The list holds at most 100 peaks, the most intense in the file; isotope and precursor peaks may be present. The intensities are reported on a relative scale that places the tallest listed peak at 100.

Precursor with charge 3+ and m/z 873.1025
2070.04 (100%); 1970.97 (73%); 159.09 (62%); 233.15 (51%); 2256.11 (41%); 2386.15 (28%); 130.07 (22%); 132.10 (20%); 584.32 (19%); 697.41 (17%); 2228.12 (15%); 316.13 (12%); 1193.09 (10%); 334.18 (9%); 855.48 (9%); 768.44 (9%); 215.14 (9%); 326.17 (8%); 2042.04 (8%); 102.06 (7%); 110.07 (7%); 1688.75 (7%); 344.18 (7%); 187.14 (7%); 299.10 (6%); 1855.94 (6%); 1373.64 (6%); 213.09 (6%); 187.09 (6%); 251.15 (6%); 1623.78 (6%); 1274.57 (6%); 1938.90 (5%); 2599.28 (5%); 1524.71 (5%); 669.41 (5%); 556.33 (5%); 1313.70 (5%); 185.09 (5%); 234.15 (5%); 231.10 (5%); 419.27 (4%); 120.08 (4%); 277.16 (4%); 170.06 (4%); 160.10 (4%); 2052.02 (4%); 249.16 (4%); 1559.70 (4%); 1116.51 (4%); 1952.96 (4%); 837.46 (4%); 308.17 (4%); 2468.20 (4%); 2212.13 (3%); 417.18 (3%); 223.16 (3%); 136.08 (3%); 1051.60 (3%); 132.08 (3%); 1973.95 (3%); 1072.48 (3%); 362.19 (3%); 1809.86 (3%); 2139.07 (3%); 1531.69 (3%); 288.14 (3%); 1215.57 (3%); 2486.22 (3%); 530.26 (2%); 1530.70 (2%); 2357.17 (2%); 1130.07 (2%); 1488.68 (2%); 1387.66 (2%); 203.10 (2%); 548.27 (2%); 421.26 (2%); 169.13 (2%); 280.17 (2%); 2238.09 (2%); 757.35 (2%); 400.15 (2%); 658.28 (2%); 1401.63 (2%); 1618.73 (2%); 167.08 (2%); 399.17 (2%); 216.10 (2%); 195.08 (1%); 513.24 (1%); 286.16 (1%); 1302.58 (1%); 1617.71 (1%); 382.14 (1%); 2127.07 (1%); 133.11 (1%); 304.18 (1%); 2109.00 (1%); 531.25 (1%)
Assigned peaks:
132.10: y1
233.15: y2
362.19: y3
548.27: y4
277.16: b2
334.18: b3
584.32: b5
697.41: b6
768.44: b7
855.48: b8
1051.60: b10
1313.70: b12
1855.94: b17
1970.97: b18
2070.04: b19
2256.11: b20
1193.09: b21 2+
2486.22: b22
215.14: y2-H2O
344.18: y3-H2O
530.26: y4-H2O
1401.63: y12-H2O
837.46: b8-H2O
1952.96: b18-H2O
2052.02: b19-H2O
2238.09: b20-H2O
2468.20: b22-H2O
249.16: a2
556.33: a5
669.41: a6
2042.04: a19
2228.12: a20
167.08: internal-SP-H2O
185.09: internal-SP
203.10: internal-ET-CO
213.09: internal-ET-H2O
223.16: internal-IH-CO
231.10: internal-ET
251.15: internal-IH
286.16: internal-VW
288.14: internal-WE-CO
308.17: internal-GIH
316.13: internal-WE
399.17: internal-WET-H2O
417.18: internal-WET
421.26: internal-LGIH
102.06: imm E
110.07: imm H
120.08: imm F
136.08: imm Y
159.09: imm W
133.11: y1 M+1
160.10: imm W M+1
234.15: y2 M+1
Best candidate: YLGIHIASPVFDGAREEDVWETL
Probability correct: 0.99
Modifications: none; Intensity explained: 76%; Backbone bonds with an ion: 14 of 22; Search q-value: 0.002; Observed mass: 2616.286 Da; Specificity: one end was not made by the enzyme; Order taken from the database: Y1-L2, I4-H5, P9-V10, F11-D12, G13-E17

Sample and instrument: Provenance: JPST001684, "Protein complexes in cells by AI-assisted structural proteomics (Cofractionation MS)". This sample is of Bacillus subtilis subsp. subtilis str. 168 origin. Sample conditions: strain: 168. Proteins were cut into peptides with trypsin. MS used: Q Exactive.